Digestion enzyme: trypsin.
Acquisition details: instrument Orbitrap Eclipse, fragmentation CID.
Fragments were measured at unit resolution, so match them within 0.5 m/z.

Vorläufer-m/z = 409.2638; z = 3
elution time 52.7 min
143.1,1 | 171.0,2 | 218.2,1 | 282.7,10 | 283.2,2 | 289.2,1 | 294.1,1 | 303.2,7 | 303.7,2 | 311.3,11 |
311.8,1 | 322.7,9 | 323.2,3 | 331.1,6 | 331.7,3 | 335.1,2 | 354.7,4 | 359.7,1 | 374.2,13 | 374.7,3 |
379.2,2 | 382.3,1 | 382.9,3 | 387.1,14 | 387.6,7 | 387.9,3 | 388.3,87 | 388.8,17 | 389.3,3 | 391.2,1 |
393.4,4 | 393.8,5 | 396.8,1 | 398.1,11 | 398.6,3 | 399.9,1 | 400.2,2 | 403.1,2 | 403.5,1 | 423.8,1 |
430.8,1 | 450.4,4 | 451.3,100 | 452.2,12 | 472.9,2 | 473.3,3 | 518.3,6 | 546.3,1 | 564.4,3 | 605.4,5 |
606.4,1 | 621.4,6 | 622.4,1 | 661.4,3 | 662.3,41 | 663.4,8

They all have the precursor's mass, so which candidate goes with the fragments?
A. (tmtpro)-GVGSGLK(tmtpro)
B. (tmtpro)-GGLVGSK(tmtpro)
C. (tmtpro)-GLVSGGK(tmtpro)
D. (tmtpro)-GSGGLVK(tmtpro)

The answer is (tmtpro)-GVGSGLK(tmtpro), option A. Matched b and y ions by option: 10 for A, 1 for B, 3 for C and 3 for D.

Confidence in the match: 0.98
Marked peaks:
- 451.3: y1 +K(tmtpro)
- 564.4: y2 +L
- 282.7: y2(2+)
- 621.4: y3 +G
- 311.3: y3(2+)
- 354.7: y4(2+) +S
- 518.3: b3 +(tmtpro)-GVG
- 605.4: b4 +S
- 303.2: b4(2+)
- 662.3: b5 +G
- 331.7: b5(2+)
- 388.3: b6(2+) +L
- 374.2: y5-H2O(2+)
- 322.7: b5-H2O(2+)
- 452.2: y1 13C
- 606.4: b4 13C
- 622.4: y3 13C
- 663.4: b5 13C